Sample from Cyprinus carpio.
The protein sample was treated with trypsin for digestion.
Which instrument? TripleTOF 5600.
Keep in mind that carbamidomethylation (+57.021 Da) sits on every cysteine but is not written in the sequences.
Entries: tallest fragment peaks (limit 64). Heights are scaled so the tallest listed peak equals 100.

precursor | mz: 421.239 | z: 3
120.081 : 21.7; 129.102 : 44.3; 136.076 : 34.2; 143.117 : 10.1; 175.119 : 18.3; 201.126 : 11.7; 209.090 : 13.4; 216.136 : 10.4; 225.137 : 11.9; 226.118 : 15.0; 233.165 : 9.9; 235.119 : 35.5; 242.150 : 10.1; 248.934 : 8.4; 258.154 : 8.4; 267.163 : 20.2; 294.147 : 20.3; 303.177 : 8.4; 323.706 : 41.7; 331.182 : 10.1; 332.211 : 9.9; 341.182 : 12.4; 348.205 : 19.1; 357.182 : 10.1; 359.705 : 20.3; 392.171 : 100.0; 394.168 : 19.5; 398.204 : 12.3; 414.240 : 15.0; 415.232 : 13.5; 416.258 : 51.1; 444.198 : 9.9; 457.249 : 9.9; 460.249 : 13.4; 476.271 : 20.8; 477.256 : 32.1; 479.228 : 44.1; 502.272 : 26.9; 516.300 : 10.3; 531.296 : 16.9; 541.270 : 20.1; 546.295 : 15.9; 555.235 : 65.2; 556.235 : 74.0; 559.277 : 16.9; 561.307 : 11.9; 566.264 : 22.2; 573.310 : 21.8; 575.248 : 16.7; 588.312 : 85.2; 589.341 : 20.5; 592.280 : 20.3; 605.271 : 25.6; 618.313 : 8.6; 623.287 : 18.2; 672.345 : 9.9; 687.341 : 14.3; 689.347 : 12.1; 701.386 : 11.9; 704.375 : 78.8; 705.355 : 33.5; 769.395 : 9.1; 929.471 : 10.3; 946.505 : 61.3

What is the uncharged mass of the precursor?
Using (m/z − 1.00728) × 3, the mass is 1260.695 Da.

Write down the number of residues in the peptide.
10 amino acid residues.

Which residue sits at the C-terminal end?
Arginine (R).

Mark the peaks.
y1 at 175.12; y2 at 303.18; y3 at 416.26; y4 at 531.30; y5 at 588.31; y6 at 701.39; b3 at 414.24; b4 at 561.31; precursor-H2O^3+ at 415.23; Imm-F at 120.08

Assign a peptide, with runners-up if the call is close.
RKEFLGDLQR [very strong]

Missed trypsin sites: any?
Yes; the enzyme missed 2, after R1 and K2.